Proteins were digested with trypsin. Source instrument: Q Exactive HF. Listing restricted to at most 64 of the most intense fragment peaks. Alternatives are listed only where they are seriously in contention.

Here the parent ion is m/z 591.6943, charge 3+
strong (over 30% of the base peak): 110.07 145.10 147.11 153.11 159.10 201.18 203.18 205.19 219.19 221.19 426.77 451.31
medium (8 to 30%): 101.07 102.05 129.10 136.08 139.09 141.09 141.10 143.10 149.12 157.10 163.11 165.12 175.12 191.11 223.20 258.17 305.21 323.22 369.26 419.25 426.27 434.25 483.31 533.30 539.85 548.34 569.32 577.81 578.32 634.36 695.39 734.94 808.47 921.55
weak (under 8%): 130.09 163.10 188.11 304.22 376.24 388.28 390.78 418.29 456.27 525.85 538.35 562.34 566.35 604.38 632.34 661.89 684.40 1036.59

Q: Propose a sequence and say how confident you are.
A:
1. (+304.21)-K(+304.21)DLLEDK(+304.21): 0.90

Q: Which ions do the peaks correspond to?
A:
102.05,immonium E
305.21,cleaved tag
369.26,b1 2+
426.77,b2 2+
451.31,y1
483.31,b3 2+
539.85,b4 2+
548.34,y2-H2O
566.35,y2
604.38,b5 2+
661.89,b6 2+
695.39,y3
808.47,y4
921.55,y5
1036.59,y6

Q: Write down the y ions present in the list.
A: y1, y2, y3, y4, y5 and y6.

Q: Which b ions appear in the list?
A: b1, b2, b3, b4, b5 and b6.

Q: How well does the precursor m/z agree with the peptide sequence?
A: Theoretical m/z = 591.7010, thus error = -11.3 ppm.